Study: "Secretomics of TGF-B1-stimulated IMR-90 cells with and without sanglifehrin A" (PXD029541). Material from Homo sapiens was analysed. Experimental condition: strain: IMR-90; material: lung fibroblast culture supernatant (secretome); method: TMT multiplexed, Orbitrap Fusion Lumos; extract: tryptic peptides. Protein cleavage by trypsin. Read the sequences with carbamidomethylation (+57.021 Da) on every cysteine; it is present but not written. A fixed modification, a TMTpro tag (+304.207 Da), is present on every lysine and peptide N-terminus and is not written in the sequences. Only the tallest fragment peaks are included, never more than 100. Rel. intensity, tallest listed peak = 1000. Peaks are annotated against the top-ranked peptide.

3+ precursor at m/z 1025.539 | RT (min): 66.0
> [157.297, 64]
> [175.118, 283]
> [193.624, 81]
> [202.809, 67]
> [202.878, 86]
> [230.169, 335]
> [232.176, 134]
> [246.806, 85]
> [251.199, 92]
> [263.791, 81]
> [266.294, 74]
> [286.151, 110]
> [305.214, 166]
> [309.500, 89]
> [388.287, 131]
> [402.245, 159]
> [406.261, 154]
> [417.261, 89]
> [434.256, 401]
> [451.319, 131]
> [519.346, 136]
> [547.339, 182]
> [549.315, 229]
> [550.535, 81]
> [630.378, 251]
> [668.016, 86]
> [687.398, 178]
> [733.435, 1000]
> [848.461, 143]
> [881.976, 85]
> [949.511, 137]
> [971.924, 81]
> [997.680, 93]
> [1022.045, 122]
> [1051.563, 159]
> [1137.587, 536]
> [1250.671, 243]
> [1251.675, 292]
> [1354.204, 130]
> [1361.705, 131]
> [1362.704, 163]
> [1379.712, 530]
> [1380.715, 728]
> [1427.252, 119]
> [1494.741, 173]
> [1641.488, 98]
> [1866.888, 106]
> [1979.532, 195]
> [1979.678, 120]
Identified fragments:
175.118	y_1 +R
402.245	y_3 +VQ
549.315	y_4 +F
733.435	y_6 +AI
949.511	y_8 +TD
1137.587	y_10 +ST
1250.671	y_11 +I
1379.712	y_12 +E
1494.741	y_13 +D
434.256	b_1 +E
547.339	b_2 +L
286.151	y_2-NH3
1361.705	y_12-H2O
630.378	b_3-CH4SO
687.398	b_4-CH4SO
406.261	a_1
519.346	a_2
848.461	internal WNKD
305.214	intact tag
1251.675	y_11+i
1362.704	y_12-H2O+i
1380.715	y_12+i
Proposed sequence: ELM[+15.9949]GPWNKDEISTTDAIFVQR
Match probability: 0.98
Modified residues: oxidation on M3
Molecular formula: C124[13C]14H218N30[15N]4O42S
Monoisotopic mass: 3073.6040 Da
Share of listed intensity explained: 68%
Backbone bonds with an ion: 11 of 20
From protein: Plasminogen activator inhibitor 1 (SERPINE1, P05121)
Protein positions: 104-124
Observed mass: 3073.595 Da
Order taken from the database: M3-K8, S12-T13, T14-D15, A16-I17, V19-Q20